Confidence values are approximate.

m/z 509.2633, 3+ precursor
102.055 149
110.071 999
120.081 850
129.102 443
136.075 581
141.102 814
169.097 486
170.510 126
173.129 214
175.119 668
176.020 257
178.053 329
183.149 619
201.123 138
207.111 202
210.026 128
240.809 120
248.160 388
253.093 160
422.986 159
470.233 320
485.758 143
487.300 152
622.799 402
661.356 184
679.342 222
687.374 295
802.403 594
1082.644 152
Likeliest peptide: APLSFAHDAEQAIR
Certainty: 99%
Runners-up: none found
Modifications: none; Error: -0.3 ppm; Neutral mass: 1524.768 Da; Residues whose order the peaks leave open: A1-P2, S4-A6, A9-E10, Q11-I13
Labelled peaks:
102.055 immonium E
110.071 immonium H
120.081 immonium F
141.102 a2
169.097 b2
173.129 internal LS-CO
175.119 y1
201.123 internal LS
253.093 internal HD
470.233 y8++
487.300 y4
622.799 y11++
679.342 y12++
687.374 y6
802.403 y7

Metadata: The digesting enzyme was trypsin. The mass spectrometer was Orbitrap Fusion. Fragment peaks have been charge-reduced to 1+ wherever their charge could be determined.